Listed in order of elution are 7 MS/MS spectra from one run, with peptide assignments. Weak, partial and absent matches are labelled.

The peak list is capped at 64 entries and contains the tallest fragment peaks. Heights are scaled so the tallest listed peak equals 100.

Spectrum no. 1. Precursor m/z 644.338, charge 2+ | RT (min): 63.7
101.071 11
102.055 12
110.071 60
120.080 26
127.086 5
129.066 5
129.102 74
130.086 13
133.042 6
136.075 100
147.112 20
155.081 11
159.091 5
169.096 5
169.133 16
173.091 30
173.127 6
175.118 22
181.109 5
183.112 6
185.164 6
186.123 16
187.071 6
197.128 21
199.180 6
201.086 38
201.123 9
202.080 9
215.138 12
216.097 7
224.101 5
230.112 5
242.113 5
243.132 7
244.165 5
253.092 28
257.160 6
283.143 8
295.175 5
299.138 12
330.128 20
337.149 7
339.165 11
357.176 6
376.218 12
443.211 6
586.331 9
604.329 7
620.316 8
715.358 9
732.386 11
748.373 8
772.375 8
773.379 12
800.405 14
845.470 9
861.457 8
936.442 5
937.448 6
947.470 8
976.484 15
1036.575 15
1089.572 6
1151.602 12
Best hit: AEELIQDITQK
ID confidence: 99%
Other candidates: none in contention
Modified residues: none
Chemical formula: C55H94N14O21
Source protein: Ezrin (EZR, P15311)
Species: Homo sapiens
Cleavage: one end was not made by the enzyme
What each peak is: 101.071 (Q immonium) | 102.055 (E immonium) | 129.102 (y1-H2O) | 130.086 (y1-NH3) | 147.112 (y1) | 173.091 (a2) | 201.086 (b2) | 257.160 (y2-H2O) | 330.128 (b3) | 357.176 (int(IQD)) | 376.218 (y3) | 443.211 (b4) | 604.329 (y5) | 715.358 (y6-NH3) | 732.386 (y6) | 845.470 (y7)

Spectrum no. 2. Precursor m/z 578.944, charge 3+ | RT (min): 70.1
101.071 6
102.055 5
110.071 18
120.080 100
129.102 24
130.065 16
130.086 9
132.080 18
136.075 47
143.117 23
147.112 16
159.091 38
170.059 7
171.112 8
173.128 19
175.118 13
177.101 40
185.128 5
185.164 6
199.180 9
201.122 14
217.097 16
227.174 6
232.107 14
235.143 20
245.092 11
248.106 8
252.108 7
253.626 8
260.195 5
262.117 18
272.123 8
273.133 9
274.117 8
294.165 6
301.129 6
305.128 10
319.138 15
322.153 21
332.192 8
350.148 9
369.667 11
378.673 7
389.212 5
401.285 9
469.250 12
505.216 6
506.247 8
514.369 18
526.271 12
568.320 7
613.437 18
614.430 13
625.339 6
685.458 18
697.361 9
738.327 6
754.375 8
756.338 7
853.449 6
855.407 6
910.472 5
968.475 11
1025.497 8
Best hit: FNWYVDGVEVH(cam)NAK
ID confidence: 45%
Other candidates: (cam)-FNWYVDGVEVHNAK 20%; FNWYVDGVE(cam)VHNAK 5%
What each peak is under the best match: 102.055 (E immonium) | 110.071 (H immonium) | 120.080 (F immonium) | 129.102 (y1-H2O) | 130.086 (y1-NH3) | 136.075 (Y immonium) | 147.112 (y1) | 159.091 (W immonium) | 201.122 (y2-NH3) | 245.092 (b2-NH3) | 262.117 (b2) | 272.123 (int(VDG)) | 332.192 (y3) | 526.271 (y4) | 625.339 (y5) | 754.375 (y6) | 853.449 (y7) | 910.472 (y8) | 1025.497 (y9)

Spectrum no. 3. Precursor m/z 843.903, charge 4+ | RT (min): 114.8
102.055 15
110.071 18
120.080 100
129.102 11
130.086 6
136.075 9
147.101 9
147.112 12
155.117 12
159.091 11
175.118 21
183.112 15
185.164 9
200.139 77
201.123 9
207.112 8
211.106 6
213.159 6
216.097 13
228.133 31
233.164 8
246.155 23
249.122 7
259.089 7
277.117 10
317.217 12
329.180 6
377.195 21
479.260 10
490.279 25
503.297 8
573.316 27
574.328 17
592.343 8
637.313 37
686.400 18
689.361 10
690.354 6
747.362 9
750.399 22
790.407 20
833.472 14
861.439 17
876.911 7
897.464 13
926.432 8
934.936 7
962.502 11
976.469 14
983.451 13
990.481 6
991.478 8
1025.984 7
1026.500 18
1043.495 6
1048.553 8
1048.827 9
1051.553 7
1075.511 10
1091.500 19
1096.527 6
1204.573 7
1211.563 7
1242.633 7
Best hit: NLSQILSDREEIAHNMQSTLDDATDAWGIK at M+1
ID confidence: 40%
Other candidates: NLSQILSDREEIAHN(deam)MQSTLDDATDAWGIK 20%; NLSQILSDR(cit)EEIAHNMQSTLDDATDAWGIK 10%
What each peak is under the best match: 102.055 (E immonium) | 110.071 (H immonium) | 129.102 (y1-H2O) | 130.086 (y1-NH3) | 147.112 (y1) | 159.091 (W immonium) | 200.139 (a2) | 211.106 (b2-NH3) | 228.133 (b2) | 317.217 (y3) | 329.180 (int(LSQ)) | 503.297 (y4) | 574.328 (y5) | 689.361 (y6) | 790.407 (y7) | 861.439 (y8) | 976.469 (y9) | 990.481 (b17++) | 1048.827 (y28+++) | 1075.511 (b19-H2O++) | 1091.500 (y10) | 1204.573 (y11)

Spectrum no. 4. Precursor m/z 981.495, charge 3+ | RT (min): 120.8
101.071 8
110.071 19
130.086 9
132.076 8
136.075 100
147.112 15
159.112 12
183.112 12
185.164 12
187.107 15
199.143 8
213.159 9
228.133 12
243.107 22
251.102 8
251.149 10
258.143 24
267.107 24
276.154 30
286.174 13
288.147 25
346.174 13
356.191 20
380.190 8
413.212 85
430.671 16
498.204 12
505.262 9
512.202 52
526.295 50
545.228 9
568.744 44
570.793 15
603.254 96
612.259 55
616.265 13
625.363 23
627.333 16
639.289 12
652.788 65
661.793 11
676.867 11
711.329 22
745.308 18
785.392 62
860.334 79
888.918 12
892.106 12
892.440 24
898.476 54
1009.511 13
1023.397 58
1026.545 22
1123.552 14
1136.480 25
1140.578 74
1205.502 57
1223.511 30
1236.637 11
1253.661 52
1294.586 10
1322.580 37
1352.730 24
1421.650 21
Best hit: TC(cam)KMSQLERNIETIINTFHQYSVK at M+2
ID confidence: 60%
Other candidates: none in contention
What each peak is: 101.071 (Q immonium) | 110.071 (H immonium) | 130.086 (y1-NH3) | 136.075 (Y immonium) | 147.112 (y1) | 505.262 (y8++) | 1009.511 (y8) | 1123.552 (y9) | 1236.637 (y10)

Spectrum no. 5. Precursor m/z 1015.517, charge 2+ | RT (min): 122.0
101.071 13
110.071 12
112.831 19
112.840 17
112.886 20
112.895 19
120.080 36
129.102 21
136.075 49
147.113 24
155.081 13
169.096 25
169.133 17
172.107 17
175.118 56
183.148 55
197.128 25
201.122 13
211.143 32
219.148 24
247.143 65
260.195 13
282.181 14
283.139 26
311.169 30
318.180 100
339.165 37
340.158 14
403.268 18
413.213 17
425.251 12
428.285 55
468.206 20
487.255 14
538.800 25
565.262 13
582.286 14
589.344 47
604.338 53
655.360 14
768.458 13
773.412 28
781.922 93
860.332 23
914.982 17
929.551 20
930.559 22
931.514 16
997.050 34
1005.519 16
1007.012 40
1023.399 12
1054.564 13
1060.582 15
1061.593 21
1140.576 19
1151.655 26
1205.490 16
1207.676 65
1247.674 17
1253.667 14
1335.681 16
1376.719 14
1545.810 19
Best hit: QN(-nh3)LEPLFEQYINNLRR
ID confidence: 25%
Other candidates: Q(-nh3)NLEPLFEQYINNLRR 10%
What each peak is under the best match: 101.071 (a1) | 120.080 (F immonium) | 136.075 (Y immonium) | 175.118 (y1) | 311.169 (a3) | 339.165 (b3) | 468.206 (b4) | 487.255 (int(EPLF)) | 538.800 (y8++) | 565.262 (b5) | 655.360 (y5-NH3) | 773.412 (y12-NH3++) | 781.922 (y12++) | 931.514 (y7-NH3) | 1007.012 (p-NH3++) | 1335.681 (y10-NH3) | 1545.810 (y12-NH3)

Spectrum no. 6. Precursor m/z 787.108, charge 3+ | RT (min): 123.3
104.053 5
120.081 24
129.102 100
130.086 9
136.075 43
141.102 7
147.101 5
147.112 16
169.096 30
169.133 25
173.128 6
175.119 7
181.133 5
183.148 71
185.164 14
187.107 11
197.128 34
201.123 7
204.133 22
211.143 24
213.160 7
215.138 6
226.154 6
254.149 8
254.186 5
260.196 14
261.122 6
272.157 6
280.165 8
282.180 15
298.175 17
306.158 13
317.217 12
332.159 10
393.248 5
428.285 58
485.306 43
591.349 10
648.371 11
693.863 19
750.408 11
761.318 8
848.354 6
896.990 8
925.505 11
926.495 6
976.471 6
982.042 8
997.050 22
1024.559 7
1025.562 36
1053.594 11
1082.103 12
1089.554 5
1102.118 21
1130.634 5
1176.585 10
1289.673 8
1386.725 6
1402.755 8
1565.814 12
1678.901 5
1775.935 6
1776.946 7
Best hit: VPISLSIDRLE(cam)FDLLYPAIK
ID confidence: 15%
Other candidates: VPISLSIDRLEFD(cam)LLYPAIK 10%; VPISLSID(cam)RLEFDLLYPAIK 5%
What each peak is under the best match: 120.081 (F immonium) | 129.102 (y1-H2O) | 130.086 (y1-NH3) | 136.075 (Y immonium) | 147.112 (y1) | 169.133 (a2) | 197.128 (b2) | 260.196 (y2) | 280.165 (int(PIS-H2O)) | 282.180 (int(PAI)) | 298.175 (int(PIS)) | 332.159 (int(YPA)) | 428.285 (y4) | 591.349 (y5) | 925.505 (y15++) | 982.042 (y16++) | 1025.562 (y17++) | 1082.103 (y18++) | 1130.634 (y19++)

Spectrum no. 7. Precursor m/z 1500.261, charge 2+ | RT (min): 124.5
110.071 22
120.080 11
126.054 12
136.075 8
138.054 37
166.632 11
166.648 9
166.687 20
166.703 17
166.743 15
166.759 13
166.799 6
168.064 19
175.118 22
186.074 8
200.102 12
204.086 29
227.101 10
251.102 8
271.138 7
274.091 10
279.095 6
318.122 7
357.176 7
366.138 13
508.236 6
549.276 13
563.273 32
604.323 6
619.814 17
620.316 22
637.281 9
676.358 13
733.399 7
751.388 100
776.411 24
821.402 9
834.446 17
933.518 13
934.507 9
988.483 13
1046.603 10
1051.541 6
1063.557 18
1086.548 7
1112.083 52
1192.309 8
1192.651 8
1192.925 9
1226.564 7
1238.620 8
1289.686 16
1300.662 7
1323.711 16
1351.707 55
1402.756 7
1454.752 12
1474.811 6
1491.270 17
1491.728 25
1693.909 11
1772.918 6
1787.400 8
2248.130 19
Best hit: AQAQPGVPLRELGQVVEC(cam)SLDFGLVC(cam)R at M+1
ID confidence: 90%
Other candidates: none in contention
Modified residues: carbamidomethylation on C18 and carbamidomethylation on C26
Chemical formula: C129H212N38O40S2
Source protein: Mucin-5B (MUC5B, Q9HC84)
Species: Homo sapiens
What each peak is: 120.080 (F immonium) | 175.118 (y1) | 200.102 (b2) | 271.138 (b3) | 318.122 (y2-NH3) | 604.323 (y5) | 751.388 (y6) | 1226.564 (y10) | 1300.662 (y23++) | 2248.130 (b21)

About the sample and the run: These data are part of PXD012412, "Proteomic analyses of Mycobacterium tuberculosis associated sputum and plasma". Species listed for the study: Mycobacterium tuberculosis and Homo sapiens. Experimental condition: extract: FASP tryptic digest. Cleaved with trypsin. Spectra were acquired by HCD fragmentation; the instrument was Q Exactive.